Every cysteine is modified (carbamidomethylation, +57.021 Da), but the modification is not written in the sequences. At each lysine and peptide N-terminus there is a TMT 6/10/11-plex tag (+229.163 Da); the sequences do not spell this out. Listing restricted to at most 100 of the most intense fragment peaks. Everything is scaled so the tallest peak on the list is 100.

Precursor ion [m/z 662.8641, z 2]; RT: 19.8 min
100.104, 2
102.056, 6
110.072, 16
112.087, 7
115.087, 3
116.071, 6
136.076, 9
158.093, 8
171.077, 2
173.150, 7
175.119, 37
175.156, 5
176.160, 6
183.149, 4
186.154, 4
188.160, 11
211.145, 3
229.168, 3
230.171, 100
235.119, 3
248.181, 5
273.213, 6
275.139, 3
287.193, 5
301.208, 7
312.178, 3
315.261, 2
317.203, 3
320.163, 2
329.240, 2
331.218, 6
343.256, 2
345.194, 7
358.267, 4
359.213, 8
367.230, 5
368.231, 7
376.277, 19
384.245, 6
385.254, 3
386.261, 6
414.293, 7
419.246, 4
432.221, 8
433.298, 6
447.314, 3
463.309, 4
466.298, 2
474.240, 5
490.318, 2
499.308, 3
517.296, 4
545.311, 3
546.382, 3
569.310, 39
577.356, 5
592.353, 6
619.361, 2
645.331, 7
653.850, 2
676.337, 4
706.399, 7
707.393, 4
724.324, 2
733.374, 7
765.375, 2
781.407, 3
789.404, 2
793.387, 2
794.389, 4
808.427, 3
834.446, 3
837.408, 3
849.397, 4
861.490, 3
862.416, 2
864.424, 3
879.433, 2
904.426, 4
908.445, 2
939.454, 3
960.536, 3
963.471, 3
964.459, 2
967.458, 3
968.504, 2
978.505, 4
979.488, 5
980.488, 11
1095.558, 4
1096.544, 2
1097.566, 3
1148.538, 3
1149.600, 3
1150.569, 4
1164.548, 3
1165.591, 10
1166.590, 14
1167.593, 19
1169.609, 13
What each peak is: 376.277 y1, 463.309 y2, 592.353 y3, 808.427 y5, 939.454 y6, 287.193 b1, 386.261 b2, 517.296 b3, 733.374 b5, 862.416 b6, 358.267 a2, 653.850 precursor-H2O++, 102.056 E immonium, 230.171 intact tag
First choice: GVMTDESK (highly likely)
Mods: only the fixed ones
Bonds covered: 6 of 7
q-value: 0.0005
Protein match: Dedicator of cytokinesis protein 2 (DOCK2, Q92608)
Neutral mass: 1323.714 Da
Order not shown by the fragments: T4-D5

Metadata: The origin of the sample is Homo sapiens. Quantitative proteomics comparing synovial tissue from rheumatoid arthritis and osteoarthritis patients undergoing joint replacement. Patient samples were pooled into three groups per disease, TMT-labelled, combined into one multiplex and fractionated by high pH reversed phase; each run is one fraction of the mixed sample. Recorded for this sample: run type: fraction series; material: synovial tissue; mixed groups: rheumatoid arthritis pools and osteoarthritis pools; extract: high pH reversed-phase peptide fraction. Protease: trypsin. Instrument: Q Exactive; fragmentation: HCD.